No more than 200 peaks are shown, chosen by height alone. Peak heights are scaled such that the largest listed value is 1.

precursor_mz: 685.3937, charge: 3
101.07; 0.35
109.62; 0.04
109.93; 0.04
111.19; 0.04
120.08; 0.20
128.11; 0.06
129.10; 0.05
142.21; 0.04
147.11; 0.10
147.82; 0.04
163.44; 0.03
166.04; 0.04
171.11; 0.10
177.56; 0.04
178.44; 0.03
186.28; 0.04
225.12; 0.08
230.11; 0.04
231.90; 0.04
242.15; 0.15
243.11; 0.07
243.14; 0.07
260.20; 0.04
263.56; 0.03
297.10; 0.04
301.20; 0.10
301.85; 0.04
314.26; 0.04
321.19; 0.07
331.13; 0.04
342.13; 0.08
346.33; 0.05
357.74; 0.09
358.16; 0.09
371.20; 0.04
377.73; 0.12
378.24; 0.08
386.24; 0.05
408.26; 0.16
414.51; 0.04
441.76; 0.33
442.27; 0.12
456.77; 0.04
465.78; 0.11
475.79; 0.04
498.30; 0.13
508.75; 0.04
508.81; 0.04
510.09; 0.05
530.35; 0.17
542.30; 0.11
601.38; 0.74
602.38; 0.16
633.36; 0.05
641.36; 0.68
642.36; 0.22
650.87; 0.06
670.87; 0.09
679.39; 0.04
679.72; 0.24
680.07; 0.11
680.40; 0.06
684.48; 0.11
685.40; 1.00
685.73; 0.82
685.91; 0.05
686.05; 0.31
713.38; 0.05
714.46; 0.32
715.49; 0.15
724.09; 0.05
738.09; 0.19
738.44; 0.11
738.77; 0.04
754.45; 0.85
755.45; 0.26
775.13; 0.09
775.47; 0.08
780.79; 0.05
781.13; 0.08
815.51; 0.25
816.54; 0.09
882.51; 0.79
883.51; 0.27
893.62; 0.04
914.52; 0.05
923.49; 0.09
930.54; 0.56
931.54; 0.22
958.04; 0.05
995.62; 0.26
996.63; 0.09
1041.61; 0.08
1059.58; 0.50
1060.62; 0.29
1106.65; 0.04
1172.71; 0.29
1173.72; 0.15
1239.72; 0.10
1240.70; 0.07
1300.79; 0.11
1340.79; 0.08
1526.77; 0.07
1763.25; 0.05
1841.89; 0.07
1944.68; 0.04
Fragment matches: 147.11 (y1), 530.35 (y4), 601.38 (y5), 301.20 (y5^2+), 714.46 (y6), 357.74 (y6^2+), 815.51 (y7), 408.26 (y7^2+), 930.54 (y8), 465.78 (y8^2+), 1059.58 (y9), 650.87 (y11^2+), 542.30 (b4), 641.36 (b5), 321.19 (b5^2+), 754.45 (b6), 377.73 (b6^2+), 882.51 (b7), 441.76 (b7^2+), 498.30 (b8^2+), 670.87 (b11^2+), 129.10 (y1-18), 456.77 (y8-18^2+), 128.11 (a1), 679.39 (prec-18^3+), 679.72 (prec-17^3+), 685.40 (prec^3+), 225.12 (internal-LE-18), 242.15 (internal-IQ), 243.14 (internal-LE), 358.16 (internal-LED), 371.20 (internal-QLE), 101.07 (imm Q), 602.38 (y5 13C), 642.36 (b5 13C), 685.73 (prec^3+ 13C), 686.05 (prec^3+ 13C2), 755.45 (b6 13C), 883.51 (b7 13C), 931.54 (y8 13C)
Suggested sequence: [Acetyl]-LRTEVIQLEDTLAQVRK
Probability: 99%
Next best: none close
PTMs: acetylation on the N-terminus
Chemical formula: C89H156N26O29
Backbone bonds with an ion: 11 of 16

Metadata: Sample species: Homo sapiens. Protease: trypsin. Ion dissociation was performed by HCD.